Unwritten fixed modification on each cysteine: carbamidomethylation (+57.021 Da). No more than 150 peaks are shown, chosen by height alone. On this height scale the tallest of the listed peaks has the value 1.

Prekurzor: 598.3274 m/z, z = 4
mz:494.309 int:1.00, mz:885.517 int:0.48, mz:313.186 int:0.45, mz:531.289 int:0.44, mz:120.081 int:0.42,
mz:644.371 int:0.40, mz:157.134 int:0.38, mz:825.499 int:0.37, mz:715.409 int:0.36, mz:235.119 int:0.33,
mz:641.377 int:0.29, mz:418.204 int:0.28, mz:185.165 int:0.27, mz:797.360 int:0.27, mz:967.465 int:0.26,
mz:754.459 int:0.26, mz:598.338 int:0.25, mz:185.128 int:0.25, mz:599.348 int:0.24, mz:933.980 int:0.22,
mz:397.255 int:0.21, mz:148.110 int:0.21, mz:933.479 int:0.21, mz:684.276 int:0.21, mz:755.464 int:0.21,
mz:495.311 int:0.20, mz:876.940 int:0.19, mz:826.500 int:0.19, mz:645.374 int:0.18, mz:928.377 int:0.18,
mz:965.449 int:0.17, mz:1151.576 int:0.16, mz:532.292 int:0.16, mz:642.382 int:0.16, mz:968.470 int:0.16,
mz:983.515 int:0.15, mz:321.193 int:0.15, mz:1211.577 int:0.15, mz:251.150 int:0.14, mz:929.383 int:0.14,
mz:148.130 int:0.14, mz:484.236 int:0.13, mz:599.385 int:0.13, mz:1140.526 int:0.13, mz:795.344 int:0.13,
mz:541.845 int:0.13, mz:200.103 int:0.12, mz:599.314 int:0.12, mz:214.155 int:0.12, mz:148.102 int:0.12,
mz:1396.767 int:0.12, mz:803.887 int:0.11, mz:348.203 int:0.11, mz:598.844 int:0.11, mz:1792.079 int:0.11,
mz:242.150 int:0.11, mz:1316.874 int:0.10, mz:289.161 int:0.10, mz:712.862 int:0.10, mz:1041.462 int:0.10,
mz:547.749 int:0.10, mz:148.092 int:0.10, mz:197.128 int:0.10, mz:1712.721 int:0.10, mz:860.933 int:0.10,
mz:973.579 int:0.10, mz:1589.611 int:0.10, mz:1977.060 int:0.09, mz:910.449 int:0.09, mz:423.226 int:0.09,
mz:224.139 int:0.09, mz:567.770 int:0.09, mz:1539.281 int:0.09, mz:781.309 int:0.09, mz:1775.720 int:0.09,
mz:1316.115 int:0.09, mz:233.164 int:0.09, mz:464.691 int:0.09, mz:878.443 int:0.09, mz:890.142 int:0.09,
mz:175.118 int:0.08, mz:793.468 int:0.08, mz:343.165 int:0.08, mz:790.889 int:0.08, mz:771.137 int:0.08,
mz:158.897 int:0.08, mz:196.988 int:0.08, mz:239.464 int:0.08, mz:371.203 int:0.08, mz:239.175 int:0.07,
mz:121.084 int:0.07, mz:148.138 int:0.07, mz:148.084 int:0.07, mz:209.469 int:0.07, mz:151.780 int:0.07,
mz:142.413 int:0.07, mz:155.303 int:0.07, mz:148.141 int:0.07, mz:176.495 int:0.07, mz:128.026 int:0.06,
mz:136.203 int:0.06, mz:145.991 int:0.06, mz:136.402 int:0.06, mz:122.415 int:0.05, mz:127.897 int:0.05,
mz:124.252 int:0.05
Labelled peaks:
m/z 397.255: y3 +HLK
m/z 494.309: y4 +P
m/z 641.377: y5 +F
m/z 321.193: y5++
m/z 754.459: y6 +L
m/z 825.499: y7 +A
m/z 876.940: y15++
m/z 933.479: y16++ +I
m/z 185.128: b2 +LA
m/z 313.186: b3 +Q
m/z 157.134: a2
m/z 348.203: internal PHL
m/z 120.081: Imm-F
m/z 121.084: Imm-F isotope
m/z 495.311: y4 isotope
m/z 642.382: y5 isotope
m/z 755.464: y6 isotope
m/z 826.500: y7 isotope
m/z 933.980: y16++ isotope
Proposed sequence: LAQLVINGEHDDFLALFPHLK
Probability: 0.90
Other possibilities: nothing close
Chemical formula: C112H172N28O30
Explained intensity: 32%
Cleavages seen: 9 of 20
Residues the ladder does not order: L1-A2, L4-V5, N7-L14, H19-K21

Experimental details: Proteins were digested with trypsin. Tandem mass spectra were obtained on Q Exactive.